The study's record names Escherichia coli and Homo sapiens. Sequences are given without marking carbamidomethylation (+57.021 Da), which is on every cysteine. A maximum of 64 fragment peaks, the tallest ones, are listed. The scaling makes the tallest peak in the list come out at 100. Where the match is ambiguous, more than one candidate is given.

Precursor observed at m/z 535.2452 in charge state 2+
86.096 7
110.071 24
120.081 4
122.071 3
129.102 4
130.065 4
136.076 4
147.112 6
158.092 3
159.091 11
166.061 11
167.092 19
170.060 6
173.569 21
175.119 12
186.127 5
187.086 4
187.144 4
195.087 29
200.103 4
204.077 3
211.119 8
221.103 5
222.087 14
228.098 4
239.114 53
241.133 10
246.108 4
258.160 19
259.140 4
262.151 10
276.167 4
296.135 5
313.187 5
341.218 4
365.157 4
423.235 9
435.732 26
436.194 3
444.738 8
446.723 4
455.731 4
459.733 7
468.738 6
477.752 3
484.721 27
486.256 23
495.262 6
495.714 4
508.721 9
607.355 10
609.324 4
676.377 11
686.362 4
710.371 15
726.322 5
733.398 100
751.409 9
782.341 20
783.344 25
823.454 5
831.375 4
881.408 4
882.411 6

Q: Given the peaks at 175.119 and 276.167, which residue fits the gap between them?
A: It works out to 101.048, which fits threonine (T) (residue mass 101.048).

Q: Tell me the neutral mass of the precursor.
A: With 1.00728 as the proton mass, (m/z − 1.00728) × 2 = 1068.476 Da.

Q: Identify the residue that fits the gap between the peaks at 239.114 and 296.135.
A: The difference is 57.021, which corresponds to glycine (G), residue mass 57.021.

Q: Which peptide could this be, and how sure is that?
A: {"THGS(ph)ALFTR": 0.99}

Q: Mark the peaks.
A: {"175.119": "y_1", "276.167": "y_2", "423.235": "y_3", "607.355": "y_5", "831.375": "y_7", "484.721": "y_8++", "239.114": "b_2", "296.135": "b_3", "158.092": "y_1-NH3", "258.160": "y_2-H2O", "259.140": "y_2-NH3", "676.377": "y_6-H3PO4", "733.398": "y_7-H3PO4", "435.732": "y_8-H3PO4++", "221.103": "b_2-H2O", "365.157": "b_4-H3PO4", "436.194": "b_5-H3PO4", "211.119": "a_2", "486.256": "parent-H3PO4++", "167.092": "internal-HG-CO", "195.087": "internal-HG", "86.096": "immonium L/I", "110.071": "immonium H", "120.081": "immonium F"}

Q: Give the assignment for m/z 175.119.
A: The peak at m/z 175.119 is the ion y_1, which here means the last residue (R), charge 1+.

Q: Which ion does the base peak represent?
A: The m/z 733.398 peak is y_7-H3PO4, meaning the last 7 residues (GSALFTR), charge 1+ after loss of phosphoric acid.

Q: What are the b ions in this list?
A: b2 and b3.

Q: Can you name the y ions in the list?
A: y1, y2, y3, y5, y7 and y8.